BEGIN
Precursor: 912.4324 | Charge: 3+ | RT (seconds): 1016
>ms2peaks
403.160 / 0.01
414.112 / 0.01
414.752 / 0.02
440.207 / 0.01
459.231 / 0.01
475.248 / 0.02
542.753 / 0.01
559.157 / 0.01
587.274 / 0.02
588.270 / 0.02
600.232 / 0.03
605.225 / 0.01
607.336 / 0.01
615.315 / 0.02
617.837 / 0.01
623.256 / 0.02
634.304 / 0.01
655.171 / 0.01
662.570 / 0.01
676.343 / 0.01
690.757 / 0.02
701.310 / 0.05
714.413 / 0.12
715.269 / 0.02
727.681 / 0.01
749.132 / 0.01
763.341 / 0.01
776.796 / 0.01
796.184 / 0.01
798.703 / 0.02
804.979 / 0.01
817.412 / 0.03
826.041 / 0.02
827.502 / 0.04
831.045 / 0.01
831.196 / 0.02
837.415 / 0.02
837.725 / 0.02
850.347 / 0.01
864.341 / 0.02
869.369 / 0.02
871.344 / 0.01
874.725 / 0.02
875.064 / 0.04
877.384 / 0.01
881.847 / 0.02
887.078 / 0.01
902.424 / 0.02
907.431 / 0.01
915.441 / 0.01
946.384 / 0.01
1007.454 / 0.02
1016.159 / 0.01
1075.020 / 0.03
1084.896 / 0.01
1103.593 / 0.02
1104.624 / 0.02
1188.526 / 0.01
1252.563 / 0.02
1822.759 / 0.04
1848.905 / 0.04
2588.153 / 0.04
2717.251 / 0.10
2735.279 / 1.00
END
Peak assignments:
y6	714.413
y7	827.502
y9	1103.593
y13^2	817.412
y15	1848.905
y18^2	1075.020
b5	587.274
b6	701.310
y10-H2O^2	607.336
y21-NH3^2	1252.563
b4-H2O	440.207
b8-H2O	869.369
prec	2735.279
Top candidate: LTENENGEQSC(cam)ELQFEIPNDIKK 0.90
Monoisotopic mass: 2734.2756 Da | Mass error: -0.1 ppm | Share of listed intensity explained: 60% | Cleavages seen: 7 of 22 | Protein match: Phospholipid-transporting ATPase accessory subunit CDC50 (CDC50, P25656) | Taxon: Saccharomyces cerevisiae

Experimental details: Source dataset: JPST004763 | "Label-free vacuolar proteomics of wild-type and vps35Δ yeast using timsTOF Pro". Organism: Saccharomyces cerevisiae. Recorded for this sample: strain: BY4741; material: isolated vacuoles; genotype: vps35 deletion; time: stationary phase. The digest was prepared with trypsin. Acquisition instrument: timsTOF Pro.